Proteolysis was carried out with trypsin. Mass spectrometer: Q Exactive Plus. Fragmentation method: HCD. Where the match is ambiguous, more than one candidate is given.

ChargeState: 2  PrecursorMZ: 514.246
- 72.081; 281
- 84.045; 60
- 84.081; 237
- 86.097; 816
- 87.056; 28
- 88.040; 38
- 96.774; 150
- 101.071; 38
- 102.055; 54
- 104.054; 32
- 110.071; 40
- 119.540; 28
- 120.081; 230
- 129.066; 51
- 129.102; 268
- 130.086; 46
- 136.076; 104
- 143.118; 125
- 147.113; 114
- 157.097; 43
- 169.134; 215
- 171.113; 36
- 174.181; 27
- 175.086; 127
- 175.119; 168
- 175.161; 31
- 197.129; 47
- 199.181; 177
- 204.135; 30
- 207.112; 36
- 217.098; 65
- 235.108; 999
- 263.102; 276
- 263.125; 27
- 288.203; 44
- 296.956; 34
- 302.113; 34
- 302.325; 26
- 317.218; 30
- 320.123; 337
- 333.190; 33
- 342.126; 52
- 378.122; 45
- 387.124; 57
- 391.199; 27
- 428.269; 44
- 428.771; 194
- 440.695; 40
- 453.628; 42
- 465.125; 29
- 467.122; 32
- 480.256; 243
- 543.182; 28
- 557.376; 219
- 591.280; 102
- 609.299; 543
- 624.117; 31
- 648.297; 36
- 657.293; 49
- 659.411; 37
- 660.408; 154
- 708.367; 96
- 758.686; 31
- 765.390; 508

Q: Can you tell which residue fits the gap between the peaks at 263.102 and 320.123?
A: The gap equals 57.021 and corresponds to glycine (G), which has a residue mass of 57.021.

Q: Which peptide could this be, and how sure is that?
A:
  DFGVEFASR	99%

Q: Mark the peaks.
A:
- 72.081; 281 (V immonium)
- 84.045; 60 (E-H2O immonium)
- 84.081; 237 (none)
- 86.097; 816 (none)
- 87.056; 28 (none)
- 88.040; 38 (a1)
- 96.774; 150 (none)
- 101.071; 38 (none)
- 102.055; 54 (E immonium)
- 104.054; 32 (none)
- 110.071; 40 (none)
- 119.540; 28 (none)
- 120.081; 230 (F immonium)
- 129.066; 51 (none)
- 129.102; 268 (internal GV-CO)
- 130.086; 46 (none)
- 136.076; 104 (none)
- 143.118; 125 (none)
- 147.113; 114 (none)
- 157.097; 43 (internal GV)
- 169.134; 215 (none)
- 171.113; 36 (none)
- 174.181; 27 (none)
- 175.086; 127 (none)
- 175.119; 168 (y1)
- 175.161; 31 (none)
- 197.129; 47 (none)
- 199.181; 177 (none)
- 204.135; 30 (none)
- 207.112; 36 (none)
- 217.098; 65 (none)
- 235.108; 999 (a2)
- 263.102; 276 (b2)
- 263.125; 27 (none)
- 288.203; 44 (none)
- 296.956; 34 (none)
- 302.113; 34 (b3-H2O)
- 302.325; 26 (none)
- 317.218; 30 (none)
- 320.123; 337 (b3)
- 333.190; 33 (y3)
- 342.126; 52 (none)
- 378.122; 45 (none)
- 387.124; 57 (none)
- 391.199; 27 (none)
- 428.269; 44 (none)
- 428.771; 194 (none)
- 440.695; 40 (none)
- 453.628; 42 (none)
- 465.125; 29 (none)
- 467.122; 32 (none)
- 480.256; 243 (y4)
- 543.182; 28 (none)
- 557.376; 219 (none)
- 591.280; 102 (none)
- 609.299; 543 (y5)
- 624.117; 31 (none)
- 648.297; 36 (none)
- 657.293; 49 (none)
- 659.411; 37 (none)
- 660.408; 154 (none)
- 708.367; 96 (y6)
- 758.686; 31 (none)
- 765.390; 508 (y7)